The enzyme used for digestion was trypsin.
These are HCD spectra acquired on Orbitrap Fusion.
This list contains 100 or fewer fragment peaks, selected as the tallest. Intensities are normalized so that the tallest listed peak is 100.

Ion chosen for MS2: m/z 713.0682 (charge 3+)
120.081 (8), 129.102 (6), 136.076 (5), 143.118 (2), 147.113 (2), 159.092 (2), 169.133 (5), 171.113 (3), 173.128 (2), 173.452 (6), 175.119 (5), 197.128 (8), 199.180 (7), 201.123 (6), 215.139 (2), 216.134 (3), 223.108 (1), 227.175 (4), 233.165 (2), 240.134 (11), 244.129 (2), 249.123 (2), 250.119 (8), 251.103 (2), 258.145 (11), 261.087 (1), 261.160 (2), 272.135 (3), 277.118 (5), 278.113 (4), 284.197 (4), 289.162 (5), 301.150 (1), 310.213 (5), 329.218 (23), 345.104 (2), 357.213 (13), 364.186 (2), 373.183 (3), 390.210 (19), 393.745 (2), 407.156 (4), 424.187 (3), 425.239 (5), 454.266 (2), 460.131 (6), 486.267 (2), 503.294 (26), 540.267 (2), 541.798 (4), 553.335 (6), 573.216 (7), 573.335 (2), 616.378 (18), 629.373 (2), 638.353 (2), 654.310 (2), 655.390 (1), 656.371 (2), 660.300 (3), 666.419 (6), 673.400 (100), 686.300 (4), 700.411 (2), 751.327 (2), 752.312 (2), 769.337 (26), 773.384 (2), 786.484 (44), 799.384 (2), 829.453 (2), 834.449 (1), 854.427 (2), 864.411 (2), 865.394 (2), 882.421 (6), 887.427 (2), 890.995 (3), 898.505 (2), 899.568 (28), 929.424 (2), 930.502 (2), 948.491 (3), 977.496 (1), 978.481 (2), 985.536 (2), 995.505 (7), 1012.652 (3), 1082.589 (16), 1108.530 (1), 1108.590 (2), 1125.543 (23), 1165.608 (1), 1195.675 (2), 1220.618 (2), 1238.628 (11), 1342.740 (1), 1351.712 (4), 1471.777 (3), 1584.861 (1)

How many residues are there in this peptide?
It contains 20 residues.

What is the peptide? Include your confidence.
ISGVPVIDDNDILIGILTNR
ID confidence: very strong

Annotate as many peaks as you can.
673.40 [y_6] | 786.48 [y_7] | 899.57 [y_8] | 503.29 [y_4] | 1125.54 [b_11] | 329.22 [a_4] | 390.21 [y_3] | 616.38 [y_5] | 357.21 [b_4] | 258.15 [b_3] | 1238.63 [b_12] | 240.13 [b_3-H2O] | 197.13 [int VP] | 199.18 [int IL-CO] | 553.34 [b_6] | 460.13 [int DDND] | 666.42 [b_7] | 201.12 [b_2] | 425.24 [int PVID] | 289.16 [y_2] | 169.13 [int VP-CO] | 175.12 [y_1] | 310.21 [int PVI] | 284.20 [int LIG] | 227.18 [int IL] | 1351.71 [b_13] | 1471.78 [y_13] | 1012.65 [y_9] | 373.18 [y_3-NH3] | 171.11 [int IG] | 891.00 [y_16++] | 272.14 [y_2-NH3] | 540.27 [int PVIDD] | 486.27 [y_4-NH3] | 244.13 [int SGV] | 173.13 [a_2] | 143.12 [int IG-CO] | 654.31 [int PVIDDN] | 454.27 [b_5] | 393.75 [y_7++] | 345.10 [int DDN] | 656.37 [y_6-NH3] | 215.14 [int LT] | 1220.62 [b_12-H2O] | 655.39 [y_6-H2O] | 1584.86 [y_14]
Another precursor seems to contribute: SYLIDLNYDITEAANIGVR, 3+, precursor 714.03. Ions: 251.10 [b_2] | 364.19 [b_3] | 629.37 [y_6] | 700.41 [y_7] | 829.45 [y_8] | 930.50 [y_9]